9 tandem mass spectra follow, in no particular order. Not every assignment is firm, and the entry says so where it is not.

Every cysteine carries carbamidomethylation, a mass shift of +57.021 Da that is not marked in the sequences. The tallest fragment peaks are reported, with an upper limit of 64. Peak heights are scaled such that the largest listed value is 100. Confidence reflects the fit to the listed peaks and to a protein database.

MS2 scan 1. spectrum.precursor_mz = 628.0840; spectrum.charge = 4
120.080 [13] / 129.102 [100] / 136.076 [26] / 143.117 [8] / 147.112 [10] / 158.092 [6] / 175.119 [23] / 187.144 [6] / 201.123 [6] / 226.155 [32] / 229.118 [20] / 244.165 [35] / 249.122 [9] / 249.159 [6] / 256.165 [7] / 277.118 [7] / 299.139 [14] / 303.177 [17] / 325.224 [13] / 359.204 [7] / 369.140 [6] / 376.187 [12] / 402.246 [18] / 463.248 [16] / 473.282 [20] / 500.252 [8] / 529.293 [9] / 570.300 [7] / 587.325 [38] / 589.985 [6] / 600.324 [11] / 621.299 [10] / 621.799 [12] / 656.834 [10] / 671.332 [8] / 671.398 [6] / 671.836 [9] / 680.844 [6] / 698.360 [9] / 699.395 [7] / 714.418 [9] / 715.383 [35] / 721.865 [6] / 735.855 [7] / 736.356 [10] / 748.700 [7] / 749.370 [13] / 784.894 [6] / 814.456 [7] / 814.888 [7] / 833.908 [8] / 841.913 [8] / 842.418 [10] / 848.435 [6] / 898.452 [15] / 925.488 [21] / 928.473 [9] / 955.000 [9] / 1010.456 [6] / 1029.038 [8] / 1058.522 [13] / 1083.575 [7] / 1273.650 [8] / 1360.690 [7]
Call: PKVEFLLNAHSSKDEVQNAVQR - very strong, 99%
Intensity explained: 53%
Source protein: Collagen alpha-3(VI) chain (COL6A3, P12111)
Location: 1280-1301
Stretches of unproven order: P1-K2, E4-F5, S12-K13, D14-E15
Fragment ions:
y5	587.33
y6	715.38
b2	226.16
y1	175.12
y8-18	925.49
y4	473.28
VE internal	229.12
y3	402.25
y2	303.18
y8-18^2	463.25
y16^2	898.45
b3	325.22
y9	1058.52
y13^2	749.37
immonium F	120.08
VEF internal	376.19
y15^2 M+1	842.42
y17^2	955.00
b6	714.42
EF-28 internal	249.12
y6-17	698.36
y12-18^2	671.84
y15^2	841.91
y11	1273.65
y7	814.46
y5-17	570.30
EF internal	277.12
y12	1360.69
VE-28 internal	201.12
b15^2	848.44
y12^2	680.84
y14^2	784.89
y1-17	158.09

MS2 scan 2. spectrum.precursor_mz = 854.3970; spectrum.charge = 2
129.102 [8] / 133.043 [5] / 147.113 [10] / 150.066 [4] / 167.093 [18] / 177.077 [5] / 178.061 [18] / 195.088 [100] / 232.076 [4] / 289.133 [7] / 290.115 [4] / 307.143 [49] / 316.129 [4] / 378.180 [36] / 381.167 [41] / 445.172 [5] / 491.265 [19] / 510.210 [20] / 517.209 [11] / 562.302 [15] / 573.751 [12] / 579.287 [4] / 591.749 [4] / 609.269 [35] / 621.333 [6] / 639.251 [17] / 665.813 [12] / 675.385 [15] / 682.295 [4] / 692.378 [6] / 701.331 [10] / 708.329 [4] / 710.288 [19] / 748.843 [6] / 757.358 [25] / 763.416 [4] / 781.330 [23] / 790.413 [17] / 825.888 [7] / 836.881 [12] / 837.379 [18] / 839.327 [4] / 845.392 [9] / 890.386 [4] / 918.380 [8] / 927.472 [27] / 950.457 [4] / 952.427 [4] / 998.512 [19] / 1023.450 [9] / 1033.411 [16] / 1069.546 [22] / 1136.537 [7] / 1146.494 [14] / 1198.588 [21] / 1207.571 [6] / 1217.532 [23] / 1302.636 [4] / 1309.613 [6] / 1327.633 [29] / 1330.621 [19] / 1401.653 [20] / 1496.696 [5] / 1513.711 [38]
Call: GHWEEAAHDLALACK - very strong, 99%
Intensity explained: 88%
Stretches of unproven order: none
Fragment ions:
b2	195.09
y2	307.14
b3	381.17
y13	1513.71
y3	378.18
b11^2	609.27
y12	1327.63
y8	927.47
y13^2	757.36
b7	781.33
b11	1217.53
y10	1069.55
y11	1198.59
b4	510.21
b13	1401.65
y9	998.51
b12	1330.62
y4	491.27
b6	710.29
a2	167.09
b5	639.25
y7	790.41
b9	1033.41
y6	675.39
y5	562.30
b10	1146.49
b10^2	573.75
b12^2	665.81
b9^2	517.21
y1	147.11
b13^2	701.33
precursor-18^2	845.39
y1-18	129.10
b8	918.38
y14^2	825.89
y2-18	289.13
y13-17^2	748.84
y12-18	1309.61
immonium C(cam)	133.04
WEE internal	445.17
y13-17	1496.70
b2-18	177.08
AC internal	232.08
a8	890.39
y2-17	290.12
WE internal	316.13
a6	682.30

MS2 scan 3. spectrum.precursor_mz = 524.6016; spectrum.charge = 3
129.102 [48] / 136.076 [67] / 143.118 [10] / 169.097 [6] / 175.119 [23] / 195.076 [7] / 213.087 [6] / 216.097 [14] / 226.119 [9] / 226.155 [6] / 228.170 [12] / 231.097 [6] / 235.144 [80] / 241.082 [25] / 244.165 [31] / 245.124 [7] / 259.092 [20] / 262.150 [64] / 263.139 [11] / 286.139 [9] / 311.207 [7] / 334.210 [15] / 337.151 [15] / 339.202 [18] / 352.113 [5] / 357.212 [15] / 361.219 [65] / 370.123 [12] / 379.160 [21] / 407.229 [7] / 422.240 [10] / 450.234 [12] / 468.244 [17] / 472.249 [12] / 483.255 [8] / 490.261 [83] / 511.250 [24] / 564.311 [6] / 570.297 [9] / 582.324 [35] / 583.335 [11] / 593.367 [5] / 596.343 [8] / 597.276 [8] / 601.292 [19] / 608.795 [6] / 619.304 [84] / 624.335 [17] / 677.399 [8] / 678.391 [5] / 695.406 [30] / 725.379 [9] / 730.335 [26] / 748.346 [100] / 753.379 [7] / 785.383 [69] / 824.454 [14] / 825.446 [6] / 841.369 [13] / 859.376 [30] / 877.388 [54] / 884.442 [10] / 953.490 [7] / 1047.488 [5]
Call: VKEPAGLEEEEVSR - very strong, 98%
Intensity explained: 57%
Source protein: Zinc finger and BTB domain-containing protein 48 (ZBTB48, P10074)
Location: 142-155
Stretches of unproven order: V1-K2, P4-A5
Fragment ions:
y6	748.35
y5	619.30
y4	490.26
y3	361.22
y2	262.15
y7	877.39
b6	582.32
y7-18	859.38
b7	695.41
y6-18	730.34
EE-18 internal	241.08
y1	175.12
EE internal	259.09
y5-18	601.29
b3-18	339.20
b9-18^2	468.24
b3	357.21
b8	824.45
y4-18	472.25
b2	228.17
PAG internal	226.12
b7-18	677.40
b9	953.49
y2-17	245.12
EE-28 internal	231.10
PA internal	169.10
b6-18	564.31
y9	1047.49

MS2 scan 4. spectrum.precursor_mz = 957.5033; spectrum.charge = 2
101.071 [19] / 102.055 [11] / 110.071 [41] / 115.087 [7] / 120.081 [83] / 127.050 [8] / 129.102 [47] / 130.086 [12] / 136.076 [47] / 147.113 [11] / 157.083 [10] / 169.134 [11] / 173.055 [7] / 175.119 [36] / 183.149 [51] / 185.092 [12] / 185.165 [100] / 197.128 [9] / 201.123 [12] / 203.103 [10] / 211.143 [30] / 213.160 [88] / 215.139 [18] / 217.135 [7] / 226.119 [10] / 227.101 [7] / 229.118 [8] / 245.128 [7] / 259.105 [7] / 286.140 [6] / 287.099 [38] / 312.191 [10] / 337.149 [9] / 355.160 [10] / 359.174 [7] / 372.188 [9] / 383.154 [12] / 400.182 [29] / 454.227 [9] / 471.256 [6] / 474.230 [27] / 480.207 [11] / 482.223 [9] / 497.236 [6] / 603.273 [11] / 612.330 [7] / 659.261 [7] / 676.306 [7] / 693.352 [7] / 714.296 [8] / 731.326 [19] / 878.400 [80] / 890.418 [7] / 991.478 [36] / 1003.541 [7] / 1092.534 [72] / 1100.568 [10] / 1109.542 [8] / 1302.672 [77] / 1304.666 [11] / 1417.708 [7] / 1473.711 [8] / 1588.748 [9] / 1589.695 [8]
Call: LVIN(deam)GNPITIFQERDPS - strong, 85%; LVINGN(deam)PITIFQERDPS - very weak, 15%
Intensity explained: 67%
Source protein: Glyceraldehyde-3-phosphate dehydrogenase (GAPDH, P04406)
Location: 67-83
Stretches of unproven order: L1-V2, G5-N6, P7-I8, R14-D15, P16-S17
Fragment ions (first sequence):
a2	185.17
b2	213.16
immonium F	120.08
y7	878.40
y11	1302.67
y9	1092.53
PI-28 internal	183.15
N(deam)GN internal	287.10
y8	991.48
PI internal	211.14
IN(deam)GN internal	400.18
y4	474.23
immonium Q	101.07
y6	731.33
IT internal	215.14
y2-18	185.09
IN(deam)-28 internal	201.12
y5	603.27
immonium E	102.06
y2	203.10
PIT internal	312.19
y14	1588.75
IT-18 internal	197.13
y13	1473.71
IN(deam) internal	229.12
y6-17	714.30
b6	612.33
N(deam)G internal	173.06
IN(deam)G internal	286.14

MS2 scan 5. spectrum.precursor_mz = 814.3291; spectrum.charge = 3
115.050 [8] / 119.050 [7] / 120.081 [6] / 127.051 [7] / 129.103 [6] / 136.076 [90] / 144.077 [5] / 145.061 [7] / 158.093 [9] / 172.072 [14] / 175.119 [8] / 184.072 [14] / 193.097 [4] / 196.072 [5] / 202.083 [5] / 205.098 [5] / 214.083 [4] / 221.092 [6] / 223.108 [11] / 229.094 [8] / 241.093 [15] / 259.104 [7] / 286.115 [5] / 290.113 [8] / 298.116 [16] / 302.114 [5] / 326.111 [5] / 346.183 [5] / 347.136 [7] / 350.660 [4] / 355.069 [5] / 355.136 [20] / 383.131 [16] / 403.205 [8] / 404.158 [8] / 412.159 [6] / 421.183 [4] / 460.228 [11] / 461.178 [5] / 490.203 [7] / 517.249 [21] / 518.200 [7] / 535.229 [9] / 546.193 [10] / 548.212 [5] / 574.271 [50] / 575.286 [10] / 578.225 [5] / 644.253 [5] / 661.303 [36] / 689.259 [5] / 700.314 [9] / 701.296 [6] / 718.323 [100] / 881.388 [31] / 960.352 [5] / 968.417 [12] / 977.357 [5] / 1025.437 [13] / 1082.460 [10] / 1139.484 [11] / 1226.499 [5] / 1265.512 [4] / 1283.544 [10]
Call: GGGGGGYGSGGSSYGSGGGSYGSGGGGGGGRG - moderate, 75%; GGGGGGYGSGGSSYGSGGGSGYSGGGGGGGRG - very weak, 10%
Fragment ions (first sequence):
y10	718.32
immonium Y	136.08
y8	574.27
y7	517.25
GSG-18 internal	184.07
b3	172.07
y13	1025.44
y6	460.23
y15	1139.48
y17	1283.54
y14	1082.46
y10-18	700.31
b4	229.09
b2	115.05
y5	403.21
GSGG internal	259.10
GS internal	145.06
GS-18 internal	127.05
y10-17	701.30
GY internal	221.09
a3	144.08
y4	346.18
b10-18	689.26
b5	286.12
GSG internal	202.08
GY-28 internal	193.10
y10-18^2	350.66

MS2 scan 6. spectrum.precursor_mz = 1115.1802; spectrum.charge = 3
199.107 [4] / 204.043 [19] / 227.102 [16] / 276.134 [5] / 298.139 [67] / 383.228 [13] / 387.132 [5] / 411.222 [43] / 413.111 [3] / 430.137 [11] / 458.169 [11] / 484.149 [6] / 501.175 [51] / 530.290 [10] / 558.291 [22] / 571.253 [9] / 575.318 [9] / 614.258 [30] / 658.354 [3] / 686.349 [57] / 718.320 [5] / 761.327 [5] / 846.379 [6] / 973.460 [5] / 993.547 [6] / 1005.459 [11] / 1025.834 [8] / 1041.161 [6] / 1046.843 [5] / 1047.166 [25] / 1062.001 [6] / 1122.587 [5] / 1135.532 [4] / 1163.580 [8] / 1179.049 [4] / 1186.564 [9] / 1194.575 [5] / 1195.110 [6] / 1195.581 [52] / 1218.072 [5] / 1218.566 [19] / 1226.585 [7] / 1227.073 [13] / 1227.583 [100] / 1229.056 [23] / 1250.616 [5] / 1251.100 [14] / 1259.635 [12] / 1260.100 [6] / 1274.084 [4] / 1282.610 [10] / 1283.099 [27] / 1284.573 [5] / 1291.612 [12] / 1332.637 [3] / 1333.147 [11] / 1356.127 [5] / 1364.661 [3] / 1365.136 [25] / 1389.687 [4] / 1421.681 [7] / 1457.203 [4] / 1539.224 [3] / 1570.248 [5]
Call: (carb)-CPEAIFQPSFLGIESSGIHETTFNSIMKC - weak, 60%
Fragment ions:
b4	501.18
b5	614.26
y23-18^2	1283.10
b1	204.04
b3	430.14
b6	761.33
y4^2	276.13

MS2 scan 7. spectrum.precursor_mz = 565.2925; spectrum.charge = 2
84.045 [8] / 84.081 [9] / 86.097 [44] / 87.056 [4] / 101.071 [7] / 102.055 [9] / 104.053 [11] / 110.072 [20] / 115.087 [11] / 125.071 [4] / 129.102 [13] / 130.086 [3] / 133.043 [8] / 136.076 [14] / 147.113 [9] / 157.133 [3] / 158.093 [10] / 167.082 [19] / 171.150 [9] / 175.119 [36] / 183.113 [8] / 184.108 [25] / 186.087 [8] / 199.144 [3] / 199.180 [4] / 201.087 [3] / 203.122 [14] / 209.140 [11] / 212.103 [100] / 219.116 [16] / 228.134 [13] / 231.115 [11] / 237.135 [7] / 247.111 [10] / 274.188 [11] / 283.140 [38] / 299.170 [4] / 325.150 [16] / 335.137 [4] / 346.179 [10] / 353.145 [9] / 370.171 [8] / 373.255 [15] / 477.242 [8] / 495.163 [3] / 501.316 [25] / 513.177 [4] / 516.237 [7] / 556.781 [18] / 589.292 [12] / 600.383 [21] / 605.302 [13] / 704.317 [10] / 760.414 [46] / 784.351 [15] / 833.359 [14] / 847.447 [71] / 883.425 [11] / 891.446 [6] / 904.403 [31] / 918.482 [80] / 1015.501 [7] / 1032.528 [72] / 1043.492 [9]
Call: PNASCVQVVR - very strong, 99%
Intensity explained: 60%
Source protein: Pre-mRNA-processing factor 19 (PRPF19, Q9UMS4)
Location: 294-303
Stretches of unproven order: none
Fragment ions:
b2	212.10
y8	918.48
y9	1032.53
y7	847.45
y6	760.41
b3	283.14
y1	175.12
y4	501.32
a2	184.11
y5	600.38
precursor-17^2	556.78
y3	373.26
y2	274.19
y1-17	158.09
b4-17	353.15
VV-28 internal	171.15
immonium Q-17	84.05
b4	370.17
immonium C(cam)	133.04
NA internal	186.09
immonium Q	101.07
y9-17	1015.50
immonium N	87.06
b5-17	513.18
VV internal	199.14
Another precursor seems to contribute: GAVAEDGDELR [z=2] - b3 228.13, b4 299.17, y5 589.29, y6 704.32, y7 833.36, y8 904.40

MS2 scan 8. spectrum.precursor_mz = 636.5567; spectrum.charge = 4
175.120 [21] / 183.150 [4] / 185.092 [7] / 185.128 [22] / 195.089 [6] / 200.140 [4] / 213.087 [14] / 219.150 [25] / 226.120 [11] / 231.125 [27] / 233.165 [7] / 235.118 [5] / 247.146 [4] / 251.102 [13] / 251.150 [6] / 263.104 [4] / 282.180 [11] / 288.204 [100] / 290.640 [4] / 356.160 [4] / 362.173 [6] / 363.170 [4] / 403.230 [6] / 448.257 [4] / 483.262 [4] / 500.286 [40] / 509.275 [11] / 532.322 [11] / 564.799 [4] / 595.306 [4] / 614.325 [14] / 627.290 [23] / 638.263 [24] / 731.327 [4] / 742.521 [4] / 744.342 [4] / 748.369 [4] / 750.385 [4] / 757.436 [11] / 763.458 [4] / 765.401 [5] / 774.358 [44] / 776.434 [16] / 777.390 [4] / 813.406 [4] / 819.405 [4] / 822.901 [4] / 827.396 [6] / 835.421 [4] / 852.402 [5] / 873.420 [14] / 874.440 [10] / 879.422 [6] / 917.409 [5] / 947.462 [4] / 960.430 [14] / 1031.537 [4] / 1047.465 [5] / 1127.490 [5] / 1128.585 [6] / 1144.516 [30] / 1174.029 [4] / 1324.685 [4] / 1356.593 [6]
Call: VFDYTKHPAKPDPSGECNPDLR - very strong, 99%
Intensity explained: 54%
Source protein: Histone-binding protein RBBP7 (RBBP7, Q16576)
Location: 150-171
Stretches of unproven order: V1-F2, Y4-K10, P11-D12, G15-E16
Fragment ions:
y2	288.20
y6	774.36
y4	500.29
y10	1144.52
a2	219.15
y1	175.12
y5	614.33
y8	960.43
PD internal	213.09
b7-18	873.42
PAKPD internal	509.28
PS internal	185.09
y12	1356.59
b3	362.17
y3	403.23
y9	1047.47
y10-17	1127.49
b2	247.15
FD internal	263.10
y4-17	483.26
AK internal	200.14

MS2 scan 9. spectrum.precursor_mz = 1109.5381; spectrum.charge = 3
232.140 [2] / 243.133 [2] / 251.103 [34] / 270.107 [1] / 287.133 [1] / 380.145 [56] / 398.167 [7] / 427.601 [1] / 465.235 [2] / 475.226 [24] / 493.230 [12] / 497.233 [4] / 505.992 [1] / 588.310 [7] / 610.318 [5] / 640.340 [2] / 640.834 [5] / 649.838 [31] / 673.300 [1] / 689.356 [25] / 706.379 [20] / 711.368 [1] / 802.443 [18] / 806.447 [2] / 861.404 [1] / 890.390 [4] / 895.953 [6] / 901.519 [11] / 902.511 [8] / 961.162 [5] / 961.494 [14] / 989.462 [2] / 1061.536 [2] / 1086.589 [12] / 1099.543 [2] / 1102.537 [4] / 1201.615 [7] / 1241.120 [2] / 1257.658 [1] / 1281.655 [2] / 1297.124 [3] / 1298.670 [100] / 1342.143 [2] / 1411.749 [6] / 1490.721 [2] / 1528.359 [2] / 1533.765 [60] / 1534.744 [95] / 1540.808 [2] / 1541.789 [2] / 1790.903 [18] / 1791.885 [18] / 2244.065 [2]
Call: ENEMATAASSSSLEKSYELPDGQVITIGNER - strong, 90%
Intensity explained: 63%
Stretches of unproven order: E1-K15, S16-Y17, G22-Q23, G28-R31
Fragment ions:
y12	1298.67
SYE internal	380.15
SY internal	251.10
y12^2	649.84
y6	689.36
y4	475.23
y13^2	706.38
y16	1790.90
y7	802.44
SYEL internal	493.23
y10	1086.59
y8	901.52
PDGQ internal	398.17
y11	1201.62
y5	588.31
y16^2	895.95
y13	1411.75
y12-18^2	640.83
PDGQVI internal	610.32
PDGQV internal	497.23
y12-17	1281.66
LE internal	243.13
y14	1540.81
PDG internal	270.11
y2-17	287.13

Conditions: Species sampled: Homo sapiens. Which fragmentation method? HCD.